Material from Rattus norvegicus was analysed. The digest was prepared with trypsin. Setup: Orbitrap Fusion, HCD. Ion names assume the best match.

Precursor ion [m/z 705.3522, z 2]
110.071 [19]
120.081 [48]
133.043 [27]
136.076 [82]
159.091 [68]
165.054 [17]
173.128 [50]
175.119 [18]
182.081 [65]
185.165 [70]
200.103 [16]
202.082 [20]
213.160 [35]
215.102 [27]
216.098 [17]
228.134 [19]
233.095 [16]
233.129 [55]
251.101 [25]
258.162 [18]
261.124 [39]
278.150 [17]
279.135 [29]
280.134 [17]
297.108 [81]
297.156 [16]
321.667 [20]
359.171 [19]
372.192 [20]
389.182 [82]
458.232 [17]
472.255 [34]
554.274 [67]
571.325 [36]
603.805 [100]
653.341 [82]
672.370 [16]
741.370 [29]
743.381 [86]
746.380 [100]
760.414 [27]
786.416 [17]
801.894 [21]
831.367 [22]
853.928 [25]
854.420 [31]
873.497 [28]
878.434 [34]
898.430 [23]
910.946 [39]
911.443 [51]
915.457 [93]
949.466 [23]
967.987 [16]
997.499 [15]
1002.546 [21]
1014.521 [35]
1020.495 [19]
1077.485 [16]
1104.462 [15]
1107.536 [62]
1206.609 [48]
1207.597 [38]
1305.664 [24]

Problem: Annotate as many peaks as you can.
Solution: 120.081 imm. F, 136.076 imm. Y, 182.081 y1, 297.108 y2, 359.171 b3, 472.255 b4, 571.325 b5, 672.370 b6, 786.416 b7, 898.430 b8-NH3, 915.457 b8, 997.499 b9-NH3, 1014.521 b9

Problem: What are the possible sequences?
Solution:
1) NPFLVTNEVVDY, probability 0.99

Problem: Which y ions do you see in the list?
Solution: y1 and y2.

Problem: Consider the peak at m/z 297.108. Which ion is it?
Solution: The signal at m/z 297.108 is annotated y2: the last 2 residues (DY), charge 1+.

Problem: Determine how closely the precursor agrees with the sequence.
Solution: Computed m/z 705.3510, giving +1.7 ppm error.